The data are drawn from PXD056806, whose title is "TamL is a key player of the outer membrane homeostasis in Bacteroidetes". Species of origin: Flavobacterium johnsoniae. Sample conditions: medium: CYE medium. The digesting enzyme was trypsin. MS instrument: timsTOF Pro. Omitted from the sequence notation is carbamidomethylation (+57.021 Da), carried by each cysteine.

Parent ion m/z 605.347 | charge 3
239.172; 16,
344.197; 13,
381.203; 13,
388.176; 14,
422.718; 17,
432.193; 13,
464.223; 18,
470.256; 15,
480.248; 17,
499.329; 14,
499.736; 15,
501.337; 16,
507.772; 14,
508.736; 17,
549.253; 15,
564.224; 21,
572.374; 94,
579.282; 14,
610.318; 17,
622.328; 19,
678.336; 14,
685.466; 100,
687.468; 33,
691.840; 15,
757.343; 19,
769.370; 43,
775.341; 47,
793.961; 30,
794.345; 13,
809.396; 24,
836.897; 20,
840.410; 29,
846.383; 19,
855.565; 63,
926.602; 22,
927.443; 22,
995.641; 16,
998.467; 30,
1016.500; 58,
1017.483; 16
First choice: DLTDKSDIAGILAQLLK (strong)
Modifications: none; Formula: C80H140N20O27; Intensity explained: 39%; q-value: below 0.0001; Species: Flavobacterium johnsoniae
What each peak is:
* 388.18 = b7^2
* 499.74 = b10-H2O^2
* 501.34 = y4
* 572.37 = y5
* 685.47 = y6
* 775.34 = b7
* 855.57 = y8
* 926.60 = y9
* 998.47 = b10-H2O